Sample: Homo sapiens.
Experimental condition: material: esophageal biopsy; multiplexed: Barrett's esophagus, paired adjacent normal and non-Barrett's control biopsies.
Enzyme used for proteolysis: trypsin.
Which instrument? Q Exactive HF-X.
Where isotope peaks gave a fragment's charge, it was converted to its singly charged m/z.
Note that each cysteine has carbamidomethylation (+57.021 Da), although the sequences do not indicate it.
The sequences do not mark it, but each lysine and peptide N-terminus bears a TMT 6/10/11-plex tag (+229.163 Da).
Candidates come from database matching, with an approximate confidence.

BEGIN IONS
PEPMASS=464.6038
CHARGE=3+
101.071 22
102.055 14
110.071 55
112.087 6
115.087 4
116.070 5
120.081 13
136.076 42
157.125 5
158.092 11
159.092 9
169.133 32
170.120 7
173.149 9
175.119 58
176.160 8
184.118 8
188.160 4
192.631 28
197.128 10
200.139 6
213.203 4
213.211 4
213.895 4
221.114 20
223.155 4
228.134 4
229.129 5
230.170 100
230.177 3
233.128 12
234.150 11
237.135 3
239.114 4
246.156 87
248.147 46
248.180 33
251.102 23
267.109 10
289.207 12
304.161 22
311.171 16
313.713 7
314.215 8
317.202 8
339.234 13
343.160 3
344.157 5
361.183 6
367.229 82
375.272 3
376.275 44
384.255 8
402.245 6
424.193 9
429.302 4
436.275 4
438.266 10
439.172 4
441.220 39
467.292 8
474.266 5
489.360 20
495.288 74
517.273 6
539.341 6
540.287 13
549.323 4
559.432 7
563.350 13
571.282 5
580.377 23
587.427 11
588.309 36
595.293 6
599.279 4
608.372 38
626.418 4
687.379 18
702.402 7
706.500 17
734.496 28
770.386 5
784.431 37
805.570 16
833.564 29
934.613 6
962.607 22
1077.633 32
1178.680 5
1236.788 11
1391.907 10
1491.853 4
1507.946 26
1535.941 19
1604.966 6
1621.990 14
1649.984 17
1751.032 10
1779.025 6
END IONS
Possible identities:
  HQLPVNIDAR - very strong
PTMs: only the fixed ones
Calculated monoisotopic mass: 1390.7884 Da
Precursor mass error: +0.8 ppm
Backbone bonds with an ion: 9 of 9
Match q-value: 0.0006
Protein: Ankyrin repeat domain-containing protein SOWAHC (SOWAHC, Q53LP3)
Position in protein: 328-337
Measured neutral mass: 1390.790 Da
Order taken from the database: none
Interpreted peaks: 101.071 Q immonium, 110.071 H immonium, 112.087 R-NH3 immonium, 158.092 y1-NH3, 175.119 y1, 184.118 b1++, 229.129 y2-NH3, 230.170 cleaved tag, 246.156 y2, 248.147 b2++, 311.171 internal PVN, 339.234 a1, 343.160 internal NID, 344.157 y3-NH3, 361.183 y3, 367.229 b1, 467.292 a2, 474.266 y4, 495.288 b2, 571.282 y5-NH3, 580.377 a3, 588.309 y5, 608.372 b3, 687.379 y6, 784.431 y7